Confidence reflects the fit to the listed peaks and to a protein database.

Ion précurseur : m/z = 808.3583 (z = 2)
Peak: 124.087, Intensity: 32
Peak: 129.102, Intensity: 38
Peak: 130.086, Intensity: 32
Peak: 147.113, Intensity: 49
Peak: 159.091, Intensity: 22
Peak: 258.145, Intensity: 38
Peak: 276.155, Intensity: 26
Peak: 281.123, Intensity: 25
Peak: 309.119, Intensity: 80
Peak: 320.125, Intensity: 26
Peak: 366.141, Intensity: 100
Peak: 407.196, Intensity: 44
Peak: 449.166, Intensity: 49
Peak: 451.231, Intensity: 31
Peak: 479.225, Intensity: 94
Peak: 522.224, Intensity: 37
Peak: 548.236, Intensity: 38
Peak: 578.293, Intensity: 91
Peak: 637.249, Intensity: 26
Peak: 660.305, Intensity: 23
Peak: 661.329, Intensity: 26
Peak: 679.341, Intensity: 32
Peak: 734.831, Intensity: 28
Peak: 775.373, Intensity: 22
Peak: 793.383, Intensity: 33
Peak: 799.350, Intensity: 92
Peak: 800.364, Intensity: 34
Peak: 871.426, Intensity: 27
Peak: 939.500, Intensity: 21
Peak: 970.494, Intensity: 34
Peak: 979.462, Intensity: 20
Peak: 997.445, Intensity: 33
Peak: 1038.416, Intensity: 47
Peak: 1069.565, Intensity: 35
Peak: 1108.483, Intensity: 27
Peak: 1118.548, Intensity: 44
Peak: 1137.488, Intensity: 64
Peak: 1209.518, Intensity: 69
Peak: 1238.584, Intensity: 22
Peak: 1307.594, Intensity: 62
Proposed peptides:
1) [Acetyl]-EHGIVTNWDDMEK, 0.99
Mods: acetylation on the N-terminus
Elemental formula: C69H102N18O25S
Calculated mass: 1614.6984 Da
Error: +2.2 ppm
Measured neutral mass: 1614.702 Da
Residues the ladder does not order: E1-H2
Assigned peaks: y_1 at 147.113, y_2 at 276.155, y_3 at 407.196, y_4 at 522.224, y_5 at 637.249, y_8 at 1038.416, y_9 at 1137.488, y_11 at 1307.594, b_2 at 309.119, b_3 at 366.141, b_4 at 479.225, b_5 at 578.293, b_6 at 679.341, b_7 at 793.383, b_8 at 979.462, b_10 at 1209.518, y_1-H2O at 129.102, y_1-NH3 at 130.086, y_2-H2O at 258.145, b_6-H2O at 661.329, b_7-H2O at 775.373, a_2 at 281.123, a_4 at 451.231, precursor-H2O²⁺ at 799.350, Imm-W at 159.091

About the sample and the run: The sample is from Homo sapiens. Experimental condition: run type: fraction series; strain: Hep3B; material: cells; health: hepatocellular carcinoma; method: Q Exactive, data-dependent LC-MS/MS; fraction: fraction 22. Fragmented by HCD.